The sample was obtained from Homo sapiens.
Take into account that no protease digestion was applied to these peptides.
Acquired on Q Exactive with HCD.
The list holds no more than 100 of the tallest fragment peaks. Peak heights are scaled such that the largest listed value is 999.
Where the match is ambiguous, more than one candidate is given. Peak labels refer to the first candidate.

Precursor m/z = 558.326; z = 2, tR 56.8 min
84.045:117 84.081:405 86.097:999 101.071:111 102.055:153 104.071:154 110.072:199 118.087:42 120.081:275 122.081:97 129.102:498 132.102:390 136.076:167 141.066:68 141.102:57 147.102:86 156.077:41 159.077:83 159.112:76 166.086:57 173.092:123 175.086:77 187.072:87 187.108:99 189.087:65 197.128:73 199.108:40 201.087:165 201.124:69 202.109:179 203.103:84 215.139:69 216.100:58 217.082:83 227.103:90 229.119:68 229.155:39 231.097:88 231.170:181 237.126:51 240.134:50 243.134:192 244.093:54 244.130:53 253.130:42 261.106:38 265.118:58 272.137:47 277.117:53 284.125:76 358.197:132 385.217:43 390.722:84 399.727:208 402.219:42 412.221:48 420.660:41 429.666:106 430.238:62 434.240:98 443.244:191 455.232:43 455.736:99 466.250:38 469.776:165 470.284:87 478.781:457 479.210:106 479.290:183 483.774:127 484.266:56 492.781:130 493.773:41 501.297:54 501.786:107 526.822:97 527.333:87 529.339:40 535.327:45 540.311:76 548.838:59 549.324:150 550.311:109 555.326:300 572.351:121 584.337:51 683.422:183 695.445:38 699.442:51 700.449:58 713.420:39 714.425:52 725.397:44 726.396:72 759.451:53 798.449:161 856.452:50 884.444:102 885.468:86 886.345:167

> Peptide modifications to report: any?
Modifications to report: none.

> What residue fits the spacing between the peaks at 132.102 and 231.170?
The residue mass of valine (V) is 99.068, which matches the gap of 99.068.

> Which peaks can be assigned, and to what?
132.102 -> y1 +L | 231.170 -> y2 +V | 272.137 -> b2 +RD | 385.217 -> b3 +L | 555.326 -> b5 +GL | 683.422 -> b6 +K | 798.449 -> b7 +D | 399.727 -> b7^2 | 443.244 -> b8^2 +S | 492.781 -> b9^2 +V | 713.420 -> y7-H2O | 390.722 -> b7-H2O^2 | 434.240 -> b8-H2O^2 | 483.774 -> b9-H2O^2 | 484.266 -> b9-NH3^2 | 527.333 -> a5 | 549.324 -> prec-H2O^2 | 84.081 -> imm K-NH3 | 86.097 -> imm L/I

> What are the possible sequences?
RDLGLKDSVL, very high